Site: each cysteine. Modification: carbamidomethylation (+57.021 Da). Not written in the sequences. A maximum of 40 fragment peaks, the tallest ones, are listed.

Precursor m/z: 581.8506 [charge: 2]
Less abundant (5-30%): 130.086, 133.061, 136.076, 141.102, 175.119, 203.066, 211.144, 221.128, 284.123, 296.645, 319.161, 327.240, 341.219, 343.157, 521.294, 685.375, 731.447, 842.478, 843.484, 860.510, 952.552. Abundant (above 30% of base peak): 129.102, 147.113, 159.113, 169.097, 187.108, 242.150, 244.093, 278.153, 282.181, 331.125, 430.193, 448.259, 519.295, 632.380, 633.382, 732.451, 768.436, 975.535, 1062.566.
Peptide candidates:
1. IPALPNAPTLR	good
Molecular formula: C53H91N15O14
Monoisotopic mass: 1161.6870 Da
Precursor error: -0.3 ppm
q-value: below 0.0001
Protein: Extra-cytoplasmic solute receptor protein (bug, Q1LGF8)
Residues whose order the peaks leave open: I1-P2, P5-L10
Fragment ions:
* 175.119 = y_1+
* 211.144 = b_2+
* 282.181 = b_3+
* 768.436 = y_7+
* 952.552 = y_9+
Probably mixed in: VSDQVIAGLMK, charge 2, m/z 580.82; its peaks: y_1+ 147.113, b_2+ 187.108, y_2+ 278.153, b_4+ 430.193, y_4+ 448.259, y_5+ 519.295, y_6+ 632.380, y_7+ 731.447

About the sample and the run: Derived from Cupriavidus metallidurans CH34. Sample details: medium: Tris-buffered mineral salt medium with sodium gluconate. Peptides were produced with trypsin as the protease. How were the spectra acquired? On Orbitrap Exploris 480, using HCD.